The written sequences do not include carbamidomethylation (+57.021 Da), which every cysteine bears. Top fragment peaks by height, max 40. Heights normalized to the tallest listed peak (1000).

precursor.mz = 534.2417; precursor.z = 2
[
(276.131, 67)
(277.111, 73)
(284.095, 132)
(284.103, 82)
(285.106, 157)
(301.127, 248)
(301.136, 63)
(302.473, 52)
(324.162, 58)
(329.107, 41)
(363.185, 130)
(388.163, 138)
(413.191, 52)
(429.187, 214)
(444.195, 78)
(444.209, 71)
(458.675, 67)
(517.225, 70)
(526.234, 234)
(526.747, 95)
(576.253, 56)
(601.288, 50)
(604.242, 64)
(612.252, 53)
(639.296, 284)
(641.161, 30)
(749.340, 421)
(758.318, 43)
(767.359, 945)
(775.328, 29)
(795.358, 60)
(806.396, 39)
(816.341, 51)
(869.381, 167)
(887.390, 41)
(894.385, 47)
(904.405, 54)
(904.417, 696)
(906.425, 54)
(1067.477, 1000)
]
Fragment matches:
m/z 363.19: y3
m/z 639.30: y5
m/z 767.36: y6
m/z 904.42: y7
m/z 301.13: b2
m/z 429.19: b3
m/z 576.25: b4
m/z 749.34: y6-H2O
m/z 887.39: y7-NH3
m/z 444.20: y7-NH3++
m/z 388.16: b6-NH3++
m/z 1067.48: precursor
m/z 276.13: internal QF
m/z 413.19: internal HQF
Hits:
  YHQFESEK [0.99]
Modifications: none; Formula: C48H66N12O16; Calculated monoisotopic mass: 1066.4720 Da; Cleavages seen: 5 of 7; Residues whose order the peaks leave open: S6-K8

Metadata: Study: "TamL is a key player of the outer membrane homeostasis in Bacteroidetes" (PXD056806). In terms of species, the sample is from Flavobacterium johnsoniae. The sample: medium: CYE medium. Digestion of the proteins employed trypsin. Which instrument? timsTOF Pro.